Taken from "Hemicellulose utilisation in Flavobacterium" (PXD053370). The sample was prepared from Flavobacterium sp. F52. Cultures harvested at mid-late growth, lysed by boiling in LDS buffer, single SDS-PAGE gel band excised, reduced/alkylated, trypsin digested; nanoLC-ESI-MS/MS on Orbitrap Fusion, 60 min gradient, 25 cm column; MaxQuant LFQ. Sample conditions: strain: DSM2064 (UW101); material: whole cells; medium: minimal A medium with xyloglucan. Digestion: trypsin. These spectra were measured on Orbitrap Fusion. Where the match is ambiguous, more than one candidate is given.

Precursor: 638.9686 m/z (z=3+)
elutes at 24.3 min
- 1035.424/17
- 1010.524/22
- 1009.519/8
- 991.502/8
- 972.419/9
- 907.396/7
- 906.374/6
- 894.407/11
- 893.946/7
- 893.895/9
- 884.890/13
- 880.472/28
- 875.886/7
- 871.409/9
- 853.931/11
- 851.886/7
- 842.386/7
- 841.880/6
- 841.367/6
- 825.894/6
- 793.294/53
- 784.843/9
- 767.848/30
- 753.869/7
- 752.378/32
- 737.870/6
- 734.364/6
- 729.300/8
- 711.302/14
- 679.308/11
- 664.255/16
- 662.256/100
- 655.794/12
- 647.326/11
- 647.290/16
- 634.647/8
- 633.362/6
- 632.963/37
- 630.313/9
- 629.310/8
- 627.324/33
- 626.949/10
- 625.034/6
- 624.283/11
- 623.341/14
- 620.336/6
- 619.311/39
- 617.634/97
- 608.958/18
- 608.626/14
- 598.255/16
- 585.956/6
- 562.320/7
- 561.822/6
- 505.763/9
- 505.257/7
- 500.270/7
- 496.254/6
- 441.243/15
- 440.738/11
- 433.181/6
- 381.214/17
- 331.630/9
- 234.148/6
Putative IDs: {"M(+15.99)RENDMLEKEEIFSK": "99%"}
Matched intensity: 61% | Backbone bonds with an ion: 11 of 14 | Measured neutral mass: 1913.884 Da | Residues whose order the peaks leave open: M1-E3, N4-D5
Peak assignments: 234.148 y2, 381.214 y3, 623.341 y5, 752.378 y6, 880.472 y7, 440.738 y7^2+, 1009.519 y8, 505.257 y8^2+, 627.324 y10^2+, 433.181 b3, 662.256 b5, 331.630 b5^2+, 793.294 b6, 906.374 b7, 1035.424 b8, 711.302 b11^2+, 767.848 b12^2+, 841.367 b13^2+, 884.890 b14^2+, 734.364 y6-H2O, 991.502 y8-H2O, 496.254 y8-H2O^2+, 598.255 b5-CH4SO, 875.886 b14-H2O^2+, 617.634 parent-CH4SO^3+, 632.963 parent-H2O^3+, 500.270 internal LEKE